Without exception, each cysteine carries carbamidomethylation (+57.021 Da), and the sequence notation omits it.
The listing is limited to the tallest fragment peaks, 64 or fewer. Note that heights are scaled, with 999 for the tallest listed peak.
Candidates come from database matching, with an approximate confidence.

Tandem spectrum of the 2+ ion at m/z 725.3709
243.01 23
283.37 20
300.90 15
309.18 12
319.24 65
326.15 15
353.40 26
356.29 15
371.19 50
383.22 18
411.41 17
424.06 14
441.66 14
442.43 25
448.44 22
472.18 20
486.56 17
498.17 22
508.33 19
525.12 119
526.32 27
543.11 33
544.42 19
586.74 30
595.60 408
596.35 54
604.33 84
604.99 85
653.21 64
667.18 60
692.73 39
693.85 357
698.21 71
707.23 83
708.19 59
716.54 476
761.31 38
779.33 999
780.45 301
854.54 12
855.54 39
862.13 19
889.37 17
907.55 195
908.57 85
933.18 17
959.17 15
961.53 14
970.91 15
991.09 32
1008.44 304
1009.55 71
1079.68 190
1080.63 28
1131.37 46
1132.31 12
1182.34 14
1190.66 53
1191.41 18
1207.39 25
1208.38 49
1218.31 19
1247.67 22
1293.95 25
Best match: VE[+14.0157]QATKPSFESGR, fairly confident
PTMs: methylation on E2; Calculated mass: 1448.7260 Da; Explained intensity: 70%; Backbone bonds with an ion: 8 of 12; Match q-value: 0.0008; Precursor neutral mass: 1448.727 Da
Annotation:
243.01 23 b2
283.37 20 ?
300.90 15 ?
309.18 12 ?
319.24 65 y3
326.15 15 ?
353.40 26 b3-H2O
356.29 15 ?
371.19 50 b3
383.22 18 ?
411.41 17 ?
424.06 14 ?
441.66 14 ?
442.43 25 b4
448.44 22 y4
472.18 20 ?
486.56 17 ?
498.17 22 ?
508.33 19 ?
525.12 119 b5-H2O
526.32 27 ?
543.11 33 b5
544.42 19 ?
586.74 30 ?
595.60 408 y5 or y11-H2O^2
596.35 54 ?
604.33 84 y11^2
604.99 85 ?
653.21 64 ?
667.18 60 ?
692.73 39 ?
693.85 357 ?
698.21 71 ?
707.23 83 ?
708.19 59 ?
716.54 476 precursor-H2O^2
761.31 38 y7-H2O
779.33 999 y7
780.45 301 y7 iso1
854.54 12 ?
855.54 39 b8
862.13 19 ?
889.37 17 ?
907.55 195 y8
908.57 85 y8 iso1
933.18 17 ?
959.17 15 ?
961.53 14 ?
970.91 15 ?
991.09 32 ?
1008.44 304 y9
1009.55 71 y9 iso1
1079.68 190 y10
1080.63 28 y10 iso1
1131.37 46 ?
1132.31 12 ?
1182.34 14 ?
1190.66 53 ?
1191.41 18 ?
1207.39 25 ?
1208.38 49 ?
1218.31 19 ?
1247.67 22 a12
1293.95 25 ?

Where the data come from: Sample species: Homo sapiens. The study asks how the paralogous pseudokinases NRBP1 and NRBP2 regulate LINE1 retrotransposition. Endogenous NRBP1/2 was immunoprecipitated from MCF-7 cells with an antibody recognising both proteins and compared with a normal rabbit IgG control, in three replicates, to define the interactome. Digested with trypsin. Fragments were measured at unit resolution, so match them within 0.5 m/z.